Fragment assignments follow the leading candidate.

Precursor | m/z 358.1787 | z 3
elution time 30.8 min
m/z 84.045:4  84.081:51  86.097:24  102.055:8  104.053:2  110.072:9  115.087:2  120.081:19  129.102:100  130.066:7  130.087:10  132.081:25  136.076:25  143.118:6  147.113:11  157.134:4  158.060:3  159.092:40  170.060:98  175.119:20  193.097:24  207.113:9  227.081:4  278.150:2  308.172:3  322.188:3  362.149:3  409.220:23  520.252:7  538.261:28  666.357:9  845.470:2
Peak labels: y1 +R (175.119), y2 +F (322.188), y3 +S (409.220), y4 +E (538.261), y5 +K (666.357), y4-H2O (520.252), immonium E-H2O (84.045), immonium K-NH3 (84.081), immonium E (102.055), immonium F (120.081), immonium Y (136.076), immonium W (159.092)
Peptide candidates: {"WGYKESFR": "99%"}
Modified residues: none
Theoretical neutral mass: 1071.5138 Da
Cleavages seen: 5 of 7
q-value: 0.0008
Order not shown by the fragments: W1-Y3

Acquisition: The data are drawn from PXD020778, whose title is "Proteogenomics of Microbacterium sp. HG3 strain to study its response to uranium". The sample comes from Microbacterium sp. Conditions of this sample: strain: HG3. Proteolytic enzyme: trypsin. Instrument of acquisition: Q Exactive HF.